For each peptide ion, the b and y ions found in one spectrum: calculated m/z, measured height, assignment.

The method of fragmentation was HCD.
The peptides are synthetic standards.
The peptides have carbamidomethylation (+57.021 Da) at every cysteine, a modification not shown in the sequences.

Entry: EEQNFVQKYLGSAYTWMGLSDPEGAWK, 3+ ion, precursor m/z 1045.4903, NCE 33
147.113 8.2 (y1)
259.092 3.2 (b2)
333.192 24.3 (y2)
387.151 4.6 (b3)
404.229 5.5 (y3)
461.251 21.6 (y4)
501.194 4.9 (b4)
583.777 2.3 (b9++)
590.293 4.1 (y5)
640.320 1.8 (b10++)
648.262 14.0 (b5)
687.346 100.0 (y6)
739.343 2.7 (y13++)
747.331 6.9 (b6)
747.865 1.1 (b13++)
802.373 10.8 (y7)
875.389 3.8 (b7)
889.405 20.8 (y8)
1002.489 8.1 (y9)
1003.484 5.9 (b8)
1059.510 39.7 (y10)
1130.541 1.1 (y20++)
1166.548 6.7 (b9)
1190.551 17.6 (y11)
1279.632 5.4 (b10)
1336.653 2.3 (b11)
1376.630 6.7 (y12)
1423.685 1.5 (b12)
1477.678 4.2 (y13)
1494.722 2.2 (b13)
1640.741 1.5 (y14)

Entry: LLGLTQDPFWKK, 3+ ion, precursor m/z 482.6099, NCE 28
147.113 8.2 (y1)
227.175 19.1 (b2)
275.208 4.8 (y2)
284.197 4.7 (b3)
353.208 12.2 (y5++)
461.287 3.9 (y3)
525.274 20.0 (y8++)
581.816 6.5 (y9++)
608.355 2.1 (y4)
610.327 100.0 (y10++)
666.869 39.0 (y11++)
705.408 25.7 (y5)
820.435 7.1 (y6)
948.494 6.2 (y7)
1049.542 9.2 (y8)

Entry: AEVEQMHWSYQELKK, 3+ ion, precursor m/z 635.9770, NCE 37
147.113 18.0 (y1)
201.087 100.0 (b2)
275.208 29.7 (y2)
300.155 8.1 (b3)
388.292 13.9 (y3)
517.334 9.5 (y4)
609.817 21.4 (y9++)
645.393 7.2 (y5)
675.337 8.1 (y10++)
739.366 6.7 (y11++)
803.888 15.5 (y12++)
808.456 10.1 (y6)
853.422 19.9 (y13++)
895.488 36.4 (y7)
917.943 2.4 (y14++)
1081.568 39.6 (y8)
1218.627 18.4 (y9)
1349.667 5.7 (y10)
1477.726 1.1 (y11)

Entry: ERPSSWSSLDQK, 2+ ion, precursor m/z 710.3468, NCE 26
147.113 13.8 (y1)
275.171 68.1 (y2)
286.151 19.6 (b2)
390.198 13.2 (y3)
470.236 0.8 (b4)
503.282 3.2 (y4)
557.268 2.6 (b5)
567.775 3.4 (y10++)
573.265 5.6 (b10++)
590.314 5.3 (y5)
637.294 4.8 (b11++)
645.826 39.3 (y11++)
677.346 6.8 (y6)
743.347 7.0 (b6)
830.379 8.0 (b7)
863.426 3.5 (y7)
917.411 7.6 (b8)
1030.495 15.6 (b9)
1134.543 20.8 (y10)
1145.522 100.0 (b10)
1273.581 13.7 (b11)

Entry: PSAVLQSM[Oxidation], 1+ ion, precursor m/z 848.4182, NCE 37
166.053 14.5 (y1)
185.092 18.3 (b2)
253.085 30.0 (y2)
256.129 100.0 (b3)
355.198 61.6 (b4)
381.144 3.5 (y3)
468.282 11.0 (b5)
494.228 2.1 (y4)
596.340 2.0 (b6)
683.372 0.4 (b7)

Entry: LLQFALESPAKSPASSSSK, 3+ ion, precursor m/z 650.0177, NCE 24
147.113 7.2 (y1)
227.175 44.8 (b2)
234.145 2.5 (y2)
332.169 2.6 (y7++)
355.234 24.5 (b3)
502.302 4.1 (b4)
523.777 6.0 (y11++)
567.293 15.4 (y12++)
573.340 3.0 (b5)
631.815 21.9 (y13++)
663.331 5.7 (y7)
688.357 23.8 (y14++)
723.875 40.0 (y15++)
750.363 5.1 (y8)
797.410 85.3 (y16++)
815.466 3.3 (b7)
861.439 100.0 (y17++)
917.981 12.5 (y18++)
1133.580 3.6 (y12)

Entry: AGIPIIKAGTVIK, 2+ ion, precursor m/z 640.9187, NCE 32
147.113 9.3 (y1)
242.150 4.2 (b3)
260.197 4.9 (y2)
339.203 3.0 (b4)
415.279 2.0 (y8++)
452.287 2.4 (b5)
460.313 0.5 (y4)
471.821 2.6 (y9++)
517.334 3.3 (y5)
520.347 100.0 (y10++)
565.371 1.8 (b6)
576.889 3.0 (y11++)
588.372 11.6 (y6)
716.466 13.7 (y7)
829.551 20.5 (y8)
942.635 7.0 (y9)
1021.640 2.4 (b11)
1039.687 33.2 (y10)

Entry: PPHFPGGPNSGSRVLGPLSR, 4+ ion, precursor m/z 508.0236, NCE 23
236.648 4.8 (y4++)
240.124 2.0 (b4++)
265.158 2.1 (y5++)
288.650 1.7 (b5++)
317.161 5.7 (b6++)
332.172 2.5 (b3)
345.672 14.4 (b7++)
376.888 2.2 (y11+++)
394.198 9.5 (b8++)
447.253 46.8 (y13+++)
451.219 40.4 (b9++)
463.234 1.5 (b14+++)
466.260 7.5 (y14+++)
472.288 2.2 (y4)
479.240 28.1 (b4)
492.801 6.2 (y9++)
494.735 17.1 (b10++)
500.928 2.6 (b15+++)
517.618 35.8 (y16+++)
521.312 53.1 (y10++)
529.309 6.9 (y5)
564.828 100.0 (y11++)
566.641 5.1 (y17+++)
621.849 47.2 (y12++)
633.314 11.4 (b6)
644.678 4.6 (y19+++)
670.376 12.6 (y13++)
690.336 56.5 (b7)
698.886 5.2 (y14++)
727.397 11.0 (y15++)
775.924 2.0 (y16++)
779.400 1.9 (b16++)
901.432 6.2 (b9)

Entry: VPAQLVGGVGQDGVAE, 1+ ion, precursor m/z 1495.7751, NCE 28
197.128 2.2 (b2)
219.098 1.2 (y2)
268.166 1.5 (b3)
396.224 17.0 (b4)
490.214 3.4 (y5)
509.308 100.0 (b5)
608.377 75.8 (b6)
618.273 3.4 (y6)
665.398 24.3 (b7)
675.294 15.3 (y7)
722.420 70.8 (b8)
774.363 10.3 (y8)
821.488 91.9 (b9)
831.384 15.5 (y9)
878.509 15.5 (b10)
888.406 64.0 (y10)
987.474 21.6 (y11)
1006.568 24.2 (b11)
1100.558 8.1 (y12)
1121.595 36.2 (b12)
1178.616 20.0 (b13)
1228.617 5.6 (y13)
1277.685 40.6 (b14)
1299.654 3.6 (y14)
1348.722 22.3 (b15)
1396.707 11.4 (y15)

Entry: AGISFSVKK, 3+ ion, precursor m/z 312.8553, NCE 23
129.066 11.6 (b2)
147.113 5.9 (y1)
242.150 0.9 (b3)
275.208 10.9 (y2)
304.692 4.8 (y5++)
348.208 30.7 (y6++)
374.276 4.3 (y3)
404.750 9.1 (y7++)
433.261 26.6 (y8++)
461.308 32.6 (y4)
608.377 22.5 (y5)
695.409 100.0 (y6)

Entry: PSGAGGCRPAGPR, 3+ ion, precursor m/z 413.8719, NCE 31
175.119 1.9 (y1)
185.092 3.7 (b2)
242.114 1.1 (b3)
249.145 0.3 (y5++)
272.172 0.6 (y2)
313.151 0.4 (b4)
327.196 0.3 (y6++)
329.193 0.9 (y3)
372.166 0.3 (b8++)
400.230 0.4 (y4)
407.211 0.4 (y7++)
435.722 1.1 (y8++)
456.211 0.6 (b10++)
464.233 6.8 (y9++)
484.722 0.4 (b11++)
497.283 7.7 (y5)
499.751 4.7 (y10++)
528.262 38.4 (y11++)
533.248 0.4 (b12++)
571.778 100.0 (y12++)
911.415 1.1 (b10)
968.437 0.5 (b11)